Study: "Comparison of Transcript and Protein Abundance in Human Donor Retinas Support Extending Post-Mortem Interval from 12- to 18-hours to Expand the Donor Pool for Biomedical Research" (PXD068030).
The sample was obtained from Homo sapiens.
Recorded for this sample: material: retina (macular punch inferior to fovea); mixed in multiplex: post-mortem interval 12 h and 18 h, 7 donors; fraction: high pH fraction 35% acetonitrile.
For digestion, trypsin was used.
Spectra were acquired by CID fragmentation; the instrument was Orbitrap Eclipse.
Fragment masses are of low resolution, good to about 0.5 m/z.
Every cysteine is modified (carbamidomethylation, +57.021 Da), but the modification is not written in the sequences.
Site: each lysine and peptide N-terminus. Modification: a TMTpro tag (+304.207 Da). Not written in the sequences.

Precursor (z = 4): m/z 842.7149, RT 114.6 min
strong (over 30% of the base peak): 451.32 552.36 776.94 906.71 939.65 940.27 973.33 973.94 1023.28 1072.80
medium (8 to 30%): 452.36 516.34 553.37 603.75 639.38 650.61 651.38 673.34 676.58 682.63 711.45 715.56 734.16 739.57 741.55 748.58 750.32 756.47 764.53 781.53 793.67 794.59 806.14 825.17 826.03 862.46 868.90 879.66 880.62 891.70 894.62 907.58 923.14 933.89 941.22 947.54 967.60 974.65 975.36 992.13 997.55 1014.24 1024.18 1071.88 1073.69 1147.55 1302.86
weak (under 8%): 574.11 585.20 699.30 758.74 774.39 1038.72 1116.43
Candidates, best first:
- VPTLLQHLASMDFSTVVSEEDLVTK - 99%
Modified residues: only the fixed ones; Intensity explained: 38%; Bond coverage: 11 of 24; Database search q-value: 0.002; Stretches of unproven order: V1-L4, L5-A9, S10-M11, D12-T15, E19-D21
Explained peaks: y(1)+ = 451.32 | y(2)+ = 552.36 | y(3)+ = 651.38 | y(4)+ = 764.53 | b(4)+ = 715.56 | b(9)++ = 639.38 | b(11)++ = 748.58 | b(15)++ = 973.33 | b(16)++ = 1023.28 | b(17)++ = 1072.80 | b(18)++ = 1116.43 | b(21)++ = 1302.86 | b(16)-H2O++ = 1014.24 | y(12)++ or b(12)++ = 806.14 | b(14)++ or y(22)+++ = 923.14 | y(1)+ isotope = 452.36 | y(2)+ isotope = 553.37